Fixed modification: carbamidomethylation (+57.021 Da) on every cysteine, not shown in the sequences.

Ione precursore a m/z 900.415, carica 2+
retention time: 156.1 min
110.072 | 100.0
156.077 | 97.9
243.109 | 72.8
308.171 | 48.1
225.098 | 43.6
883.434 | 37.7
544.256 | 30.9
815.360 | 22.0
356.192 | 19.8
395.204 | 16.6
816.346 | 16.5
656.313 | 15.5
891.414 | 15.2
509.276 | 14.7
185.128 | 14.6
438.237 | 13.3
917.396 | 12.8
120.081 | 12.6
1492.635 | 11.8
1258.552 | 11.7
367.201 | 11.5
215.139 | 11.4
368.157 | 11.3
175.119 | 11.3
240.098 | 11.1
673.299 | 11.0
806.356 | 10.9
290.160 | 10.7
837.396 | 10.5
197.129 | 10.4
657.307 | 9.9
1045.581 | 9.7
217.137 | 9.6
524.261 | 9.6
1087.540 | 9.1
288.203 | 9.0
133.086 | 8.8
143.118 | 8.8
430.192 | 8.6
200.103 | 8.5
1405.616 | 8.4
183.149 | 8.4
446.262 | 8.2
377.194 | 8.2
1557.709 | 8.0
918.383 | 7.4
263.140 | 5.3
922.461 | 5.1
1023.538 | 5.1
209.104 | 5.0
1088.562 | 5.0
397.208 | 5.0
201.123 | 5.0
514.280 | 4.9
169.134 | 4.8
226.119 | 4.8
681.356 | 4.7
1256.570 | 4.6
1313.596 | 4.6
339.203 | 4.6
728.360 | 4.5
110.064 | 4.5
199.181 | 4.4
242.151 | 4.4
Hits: {"VAHSFNCTPIEGMLSH": "99%"}
Modifications: only the fixed ones | From protein: Proliferation-associated protein 2G4 (PA2G4, Q9UQ80) | Residues: 173-188 | Neutral mass: 1798.815 Da
Marked peaks: immonium H at 110.072, immonium F at 120.081, a2 at 143.118, y1 at 156.077, LS internal at 201.123, AH internal at 209.104, y2-H2O at 225.098, y2 at 243.109, b3-H2O at 290.160, b3 at 308.171, y3 at 356.192, b4-H2O at 377.194, b4 at 395.204, PIEG internal at 397.208, b5-H2O at 524.261, y5 at 544.256, b6 at 656.313, b12²⁺ at 657.307, y6 at 673.299, y14-H2O²⁺ at 806.356, y14²⁺ at 815.360, b7 at 816.346, y8 at 883.434, prec-H2O²⁺ at 891.414, b8 at 917.396, b11 at 1256.570, y11 at 1258.552, b12 at 1313.596, y12 at 1405.616, y13 at 1492.635, b14 at 1557.709

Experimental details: Source organism: Homo sapiens. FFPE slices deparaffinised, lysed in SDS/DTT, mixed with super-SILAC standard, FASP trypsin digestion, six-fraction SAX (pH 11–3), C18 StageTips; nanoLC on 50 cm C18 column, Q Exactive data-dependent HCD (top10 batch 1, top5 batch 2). Sample conditions: material: formalin-fixed paraffin-embedded tumor tissue; clinical group: diffuse large B-cell lymphoma; mixed: patient tumor and super-SILAC cell line standard; extract: tryptic peptides, strong anion exchange fractionation. Fragmentation by HCD.